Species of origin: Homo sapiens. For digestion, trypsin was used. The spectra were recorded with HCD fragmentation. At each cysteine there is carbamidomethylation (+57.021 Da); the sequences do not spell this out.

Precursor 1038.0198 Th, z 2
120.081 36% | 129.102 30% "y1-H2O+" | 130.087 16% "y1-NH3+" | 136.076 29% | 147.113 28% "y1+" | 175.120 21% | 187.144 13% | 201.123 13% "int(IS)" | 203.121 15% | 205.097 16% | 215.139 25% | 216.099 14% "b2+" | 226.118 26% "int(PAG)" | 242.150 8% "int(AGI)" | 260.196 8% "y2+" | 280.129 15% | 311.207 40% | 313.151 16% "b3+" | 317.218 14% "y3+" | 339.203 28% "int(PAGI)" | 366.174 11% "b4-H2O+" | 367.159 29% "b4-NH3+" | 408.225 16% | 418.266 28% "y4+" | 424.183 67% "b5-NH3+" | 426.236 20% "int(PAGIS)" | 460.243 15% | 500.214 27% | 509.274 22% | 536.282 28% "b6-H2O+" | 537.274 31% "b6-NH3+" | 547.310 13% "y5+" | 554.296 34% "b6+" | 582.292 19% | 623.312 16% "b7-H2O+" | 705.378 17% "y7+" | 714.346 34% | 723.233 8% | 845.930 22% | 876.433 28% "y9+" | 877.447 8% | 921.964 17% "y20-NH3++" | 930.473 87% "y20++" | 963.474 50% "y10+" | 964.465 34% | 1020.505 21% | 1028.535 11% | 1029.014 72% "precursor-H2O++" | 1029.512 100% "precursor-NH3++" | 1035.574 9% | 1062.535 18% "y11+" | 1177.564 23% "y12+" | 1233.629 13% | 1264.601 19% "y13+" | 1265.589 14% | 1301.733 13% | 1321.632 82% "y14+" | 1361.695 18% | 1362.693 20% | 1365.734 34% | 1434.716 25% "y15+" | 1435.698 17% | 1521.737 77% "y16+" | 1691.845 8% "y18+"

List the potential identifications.
1. QSPAGISLGSDVSGNSAETGLK 99%